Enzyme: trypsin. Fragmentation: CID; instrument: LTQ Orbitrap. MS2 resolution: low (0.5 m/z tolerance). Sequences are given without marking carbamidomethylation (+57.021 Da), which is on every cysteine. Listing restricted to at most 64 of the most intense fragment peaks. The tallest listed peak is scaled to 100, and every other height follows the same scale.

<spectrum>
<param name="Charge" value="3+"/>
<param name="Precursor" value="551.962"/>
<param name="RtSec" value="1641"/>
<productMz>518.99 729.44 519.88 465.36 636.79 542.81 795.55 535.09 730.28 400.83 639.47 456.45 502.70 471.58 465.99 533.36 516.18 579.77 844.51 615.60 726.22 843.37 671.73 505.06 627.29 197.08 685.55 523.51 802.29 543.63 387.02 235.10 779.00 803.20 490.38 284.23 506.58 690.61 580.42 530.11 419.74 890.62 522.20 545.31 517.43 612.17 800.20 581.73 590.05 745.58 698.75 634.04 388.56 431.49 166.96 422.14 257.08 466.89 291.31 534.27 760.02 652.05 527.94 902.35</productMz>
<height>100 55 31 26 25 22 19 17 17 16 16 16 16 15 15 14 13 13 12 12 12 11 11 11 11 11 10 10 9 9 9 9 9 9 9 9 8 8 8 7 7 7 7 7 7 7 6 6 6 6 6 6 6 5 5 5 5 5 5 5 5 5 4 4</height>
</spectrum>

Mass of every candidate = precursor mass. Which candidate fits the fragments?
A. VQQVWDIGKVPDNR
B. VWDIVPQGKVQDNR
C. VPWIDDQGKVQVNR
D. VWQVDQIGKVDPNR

C
Matched b and y ions: 1 for A, 2 for B, 13 for C and 1 for D.

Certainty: very strong, 99%
Assignments:
* 197.08 = b2
* 387.02 = y10^3
* 400.83 = y7^2
* 456.45 = b8^2 or y8-17^2
* 516.18 = y4
* 518.99 = y13^3
* 522.20 = y9^2
* 579.77 = y10^2
* 634.04 = b11^2
* 636.79 = y11^2
* 726.22 = b6
* 729.44 = y12^2